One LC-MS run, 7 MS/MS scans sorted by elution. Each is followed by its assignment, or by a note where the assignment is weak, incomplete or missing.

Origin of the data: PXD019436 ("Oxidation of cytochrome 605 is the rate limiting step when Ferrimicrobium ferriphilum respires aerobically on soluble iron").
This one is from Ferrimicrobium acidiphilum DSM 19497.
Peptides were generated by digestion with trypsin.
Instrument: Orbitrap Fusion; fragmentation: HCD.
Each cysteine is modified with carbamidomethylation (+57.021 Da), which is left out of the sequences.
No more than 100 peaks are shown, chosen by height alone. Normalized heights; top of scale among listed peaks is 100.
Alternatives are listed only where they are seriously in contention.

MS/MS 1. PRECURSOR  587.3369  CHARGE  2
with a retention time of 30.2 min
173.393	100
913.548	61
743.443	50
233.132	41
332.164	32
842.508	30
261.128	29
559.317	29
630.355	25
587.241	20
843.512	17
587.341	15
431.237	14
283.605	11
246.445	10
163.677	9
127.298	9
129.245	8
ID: M(+15.99)IAVLAGGVGAAK
Conf.: 90%
Molecular formula: C51H92N14O15S
From protein: 2-phospho-L-lactate transferase (cofD, A0A0D8FXU7)
Observed mass: 1172.659 Da
Interpreted peaks: y11 913.55, y9 743.44, a2 233.13, b3 332.16, y10 842.51, b2 261.13, y7 559.32, y8 630.36, y10 iso1 843.51, p²⁺ 587.34, b4 431.24

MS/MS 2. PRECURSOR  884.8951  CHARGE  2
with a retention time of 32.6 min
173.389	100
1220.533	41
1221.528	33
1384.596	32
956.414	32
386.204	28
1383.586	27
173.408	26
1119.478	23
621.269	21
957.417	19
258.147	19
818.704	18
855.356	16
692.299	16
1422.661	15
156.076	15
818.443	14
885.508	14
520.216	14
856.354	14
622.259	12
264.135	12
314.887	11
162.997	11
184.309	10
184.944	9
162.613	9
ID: none found
Observed mass: 1767.776 Da

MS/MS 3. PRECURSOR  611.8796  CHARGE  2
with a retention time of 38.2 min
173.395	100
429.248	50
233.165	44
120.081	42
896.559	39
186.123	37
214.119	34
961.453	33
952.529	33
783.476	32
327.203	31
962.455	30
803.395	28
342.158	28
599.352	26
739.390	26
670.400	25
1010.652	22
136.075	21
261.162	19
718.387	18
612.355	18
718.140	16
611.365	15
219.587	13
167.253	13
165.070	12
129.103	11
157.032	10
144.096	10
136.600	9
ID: NVIILAGLPGAGK
Conf.: 99%
Molecular formula: C56H99N15O15
From protein: Shikimate kinase (aroK2, A0A0D8FVB8)
Observed mass: 1221.745 Da
Interpreted peaks: y5 429.25, y10 896.56, a2 186.12, b2 214.12, y9 783.48, b3 327.20, y7 599.35, y8 670.40, y1-H2O 129.10

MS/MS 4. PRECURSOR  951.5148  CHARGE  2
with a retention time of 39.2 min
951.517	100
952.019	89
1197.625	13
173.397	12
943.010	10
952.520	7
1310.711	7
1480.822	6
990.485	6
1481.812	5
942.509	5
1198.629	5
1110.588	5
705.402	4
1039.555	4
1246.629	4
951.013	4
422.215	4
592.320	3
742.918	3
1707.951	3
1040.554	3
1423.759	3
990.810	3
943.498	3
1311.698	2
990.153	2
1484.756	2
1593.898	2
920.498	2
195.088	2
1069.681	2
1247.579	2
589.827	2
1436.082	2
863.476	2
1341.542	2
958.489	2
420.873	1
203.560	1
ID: HGNIGLISAGYYPILSAR
Conf.: 99%
Molecular formula: C87H136N24O24
From protein: Acyl-homoserine lactone acylase QuiP (quiP, A0A0D8FX35)
Observed mass: 1901.015 Da
Interpreted peaks: p²⁺ 951.52, p²⁺ iso1 952.02, y11 1197.63, p-NH3²⁺ 943.01, p²⁺ iso2 952.52, y12 1310.71, y14 1480.82, p-H2O²⁺ 942.51, y11 iso1 1198.63, y10 1110.59, b7 705.40, y9 1039.56, b12 1246.63, b4 422.22, b6 592.32, y16 1707.95, y9 iso1 1040.55, y15 1593.90, b10 920.50, b2 195.09, b9 863.48

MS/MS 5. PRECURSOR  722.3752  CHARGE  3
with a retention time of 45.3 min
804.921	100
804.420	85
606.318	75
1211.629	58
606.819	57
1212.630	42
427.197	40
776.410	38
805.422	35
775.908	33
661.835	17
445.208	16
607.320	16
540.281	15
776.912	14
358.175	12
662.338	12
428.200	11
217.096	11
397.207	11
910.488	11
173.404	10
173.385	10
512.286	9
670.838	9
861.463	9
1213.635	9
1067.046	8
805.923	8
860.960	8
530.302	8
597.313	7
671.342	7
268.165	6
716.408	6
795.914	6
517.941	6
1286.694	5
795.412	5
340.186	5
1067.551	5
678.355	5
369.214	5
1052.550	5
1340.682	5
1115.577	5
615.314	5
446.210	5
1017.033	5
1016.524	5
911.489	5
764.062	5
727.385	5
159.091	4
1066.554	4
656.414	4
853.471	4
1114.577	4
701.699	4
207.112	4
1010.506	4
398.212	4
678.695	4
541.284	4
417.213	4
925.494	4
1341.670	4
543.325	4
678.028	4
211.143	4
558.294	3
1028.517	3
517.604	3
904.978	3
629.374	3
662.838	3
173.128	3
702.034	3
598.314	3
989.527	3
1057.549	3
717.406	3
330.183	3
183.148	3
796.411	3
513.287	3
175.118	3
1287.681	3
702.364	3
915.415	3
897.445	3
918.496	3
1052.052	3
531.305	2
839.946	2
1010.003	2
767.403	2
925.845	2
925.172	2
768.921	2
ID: (-17.03)-QVFSIGPLEPGFGHSVGNALR
Conf.: 99%
Molecular formula: C99H149N27O28
From protein: DNA-directed RNA polymerase subunit alpha (rpoA, A0A0D8FWV2)
Observed mass: 2164.104 Da
Interpreted peaks: y16²⁺ iso1 804.92, y16²⁺ 804.42, y12²⁺ 606.32, y12 1211.63, y12²⁺ iso1 606.82, y12 iso1 1212.63, b4-H2O 427.20, y15²⁺ iso1 776.41, y16²⁺ iso2 805.42, y15²⁺ 775.91, y13-H2O²⁺ 661.84, b4 445.21, y12²⁺ iso2 607.32, b5-H2O 540.28, y15²⁺ iso2 776.91, b3 358.18, y13-H2O²⁺ iso1 662.34, b4-H2O iso1 428.20, internal-GPLE 397.21, y9 910.49, y13²⁺ 670.84, y17²⁺ iso1 861.46, y12 iso2 1213.64, y16²⁺ iso3 805.92, y17²⁺ 860.96, y5 530.30, y13²⁺ iso1 671.34, internal-IGP 268.17, y7 716.41, y16-NH3²⁺ 795.91, y16-H2O²⁺ 795.41, internal-PLE 340.19, y13 1340.68, y11 iso1 1115.58, b6 615.31, b4 iso1 446.21, y9 iso1 911.49, y14²⁺ 727.39, y8 853.47, y11 1114.58, internal-GPLE iso1 398.21, b5-H2O iso1 541.28, a4 417.21, internal-PL 211.14, b5 558.29, y6 629.37, y13-H2O²⁺ iso2 662.84, y10 1057.55, y7 iso1 717.41, a3 330.18, internal-PL-CO 183.15, y16-NH3²⁺ iso1 796.41, y1 175.12, y5 iso1 531.31, y15-NH3²⁺ 767.40

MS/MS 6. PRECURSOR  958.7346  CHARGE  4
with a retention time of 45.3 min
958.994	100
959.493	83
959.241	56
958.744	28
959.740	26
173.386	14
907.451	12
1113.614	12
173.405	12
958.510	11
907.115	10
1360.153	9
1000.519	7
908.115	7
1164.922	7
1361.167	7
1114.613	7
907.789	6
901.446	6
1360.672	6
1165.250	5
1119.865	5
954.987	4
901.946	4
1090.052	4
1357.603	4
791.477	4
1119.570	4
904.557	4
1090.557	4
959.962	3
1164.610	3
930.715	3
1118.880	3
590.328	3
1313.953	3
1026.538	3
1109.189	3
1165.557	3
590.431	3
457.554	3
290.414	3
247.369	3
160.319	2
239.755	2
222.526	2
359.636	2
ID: LVQHFDFLIPQWEKEDQSQTEEEALLEVFKR
Conf.: 60%
Competing matches: other (prob. 40%)
Observed mass: 3830.909 Da
Interpreted peaks: y22³⁺ iso1 907.45, b9 1113.61, y22³⁺ 907.12, y22²⁺ 1360.15, b8 1000.52, y22³⁺ iso3 908.12, b9 iso1 1114.61, y22³⁺ iso2 907.79, y18²⁺ 1090.05, y6 791.48, y7 904.56, y18²⁺ iso1 1090.56, y27³⁺ 1118.88

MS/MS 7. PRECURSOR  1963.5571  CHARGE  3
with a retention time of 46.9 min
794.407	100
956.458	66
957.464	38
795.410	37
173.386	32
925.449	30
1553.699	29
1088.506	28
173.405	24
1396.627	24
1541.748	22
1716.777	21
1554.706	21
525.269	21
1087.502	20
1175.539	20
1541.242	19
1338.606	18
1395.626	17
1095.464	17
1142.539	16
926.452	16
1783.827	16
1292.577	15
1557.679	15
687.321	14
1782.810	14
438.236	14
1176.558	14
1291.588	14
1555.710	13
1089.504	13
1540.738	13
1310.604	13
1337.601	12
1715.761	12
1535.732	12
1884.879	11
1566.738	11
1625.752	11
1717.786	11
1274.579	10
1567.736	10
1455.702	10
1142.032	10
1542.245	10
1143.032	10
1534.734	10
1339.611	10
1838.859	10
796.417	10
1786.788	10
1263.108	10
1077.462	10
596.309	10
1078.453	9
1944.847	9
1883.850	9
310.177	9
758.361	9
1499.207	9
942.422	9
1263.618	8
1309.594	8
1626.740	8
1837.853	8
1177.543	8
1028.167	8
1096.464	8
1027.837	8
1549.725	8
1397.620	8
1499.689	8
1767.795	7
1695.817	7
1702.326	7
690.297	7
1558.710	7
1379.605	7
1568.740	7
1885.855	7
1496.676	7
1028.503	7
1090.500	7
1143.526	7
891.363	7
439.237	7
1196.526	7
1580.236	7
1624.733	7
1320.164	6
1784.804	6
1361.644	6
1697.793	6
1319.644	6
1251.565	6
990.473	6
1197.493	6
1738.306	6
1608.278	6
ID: unassigned
Observed mass: 5887.649 Da